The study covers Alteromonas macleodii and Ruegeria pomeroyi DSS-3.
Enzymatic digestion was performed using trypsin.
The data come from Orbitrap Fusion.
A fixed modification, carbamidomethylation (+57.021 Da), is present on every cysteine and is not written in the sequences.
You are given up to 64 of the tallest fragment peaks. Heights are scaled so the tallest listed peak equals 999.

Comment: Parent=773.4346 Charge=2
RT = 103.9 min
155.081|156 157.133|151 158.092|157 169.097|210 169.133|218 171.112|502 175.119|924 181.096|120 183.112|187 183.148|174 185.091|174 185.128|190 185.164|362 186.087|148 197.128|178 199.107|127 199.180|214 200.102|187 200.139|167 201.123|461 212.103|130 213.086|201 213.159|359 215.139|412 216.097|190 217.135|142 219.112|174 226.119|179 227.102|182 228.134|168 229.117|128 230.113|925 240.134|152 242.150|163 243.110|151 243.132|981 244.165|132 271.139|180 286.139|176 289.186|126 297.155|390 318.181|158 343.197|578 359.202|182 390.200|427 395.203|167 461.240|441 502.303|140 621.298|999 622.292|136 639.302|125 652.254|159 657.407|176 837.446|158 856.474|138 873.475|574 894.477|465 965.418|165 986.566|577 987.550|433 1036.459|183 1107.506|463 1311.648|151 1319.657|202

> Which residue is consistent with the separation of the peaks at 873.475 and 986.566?
That is a gap of 113.091, so it matches leucine or isoleucine (L/I) (residue mass 113.084).

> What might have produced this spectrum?
LEFAVIGNTVNVAAK
Confidence in the match: 99%

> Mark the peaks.
* 289.186 = y3
* 502.303 = y5
* 873.475 = y9
* 986.566 = y10
* 243.132 = b2
* 390.200 = b3
* 461.240 = b4
* 200.139 = y2-H2O
* 201.123 = y2-NH3
* 343.197 = y7-NH3²⁺
* 215.139 = a2
* 242.150 = internal-VAA
* 318.181 = internal-FAV